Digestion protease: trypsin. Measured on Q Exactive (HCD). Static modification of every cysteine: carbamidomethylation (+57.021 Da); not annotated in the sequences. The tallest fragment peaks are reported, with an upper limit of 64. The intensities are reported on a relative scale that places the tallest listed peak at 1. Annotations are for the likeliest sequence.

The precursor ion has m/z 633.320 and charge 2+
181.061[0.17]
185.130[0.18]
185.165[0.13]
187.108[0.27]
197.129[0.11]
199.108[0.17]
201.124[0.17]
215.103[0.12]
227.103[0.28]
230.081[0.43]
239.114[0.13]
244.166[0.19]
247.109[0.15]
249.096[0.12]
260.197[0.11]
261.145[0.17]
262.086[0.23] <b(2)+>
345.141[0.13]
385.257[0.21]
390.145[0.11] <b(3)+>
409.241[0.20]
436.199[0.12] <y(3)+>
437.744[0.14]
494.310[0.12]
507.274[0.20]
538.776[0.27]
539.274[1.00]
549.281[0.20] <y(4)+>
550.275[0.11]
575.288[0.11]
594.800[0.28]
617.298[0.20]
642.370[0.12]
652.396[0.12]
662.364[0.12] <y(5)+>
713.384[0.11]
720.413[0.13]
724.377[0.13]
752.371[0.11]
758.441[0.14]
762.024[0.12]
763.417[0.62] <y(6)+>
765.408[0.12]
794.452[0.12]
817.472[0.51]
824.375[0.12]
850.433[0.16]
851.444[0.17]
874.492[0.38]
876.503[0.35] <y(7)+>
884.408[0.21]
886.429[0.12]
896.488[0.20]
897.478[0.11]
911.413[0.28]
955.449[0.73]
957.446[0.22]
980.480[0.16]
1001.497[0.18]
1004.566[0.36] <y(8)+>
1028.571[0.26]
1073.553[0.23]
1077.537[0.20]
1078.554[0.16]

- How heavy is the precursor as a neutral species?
  Result 1264.625 Da; calc: (m/z − 1.00728) × 2.

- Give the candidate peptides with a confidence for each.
  NM[Oxidation]QITILTCR (confidence 99%)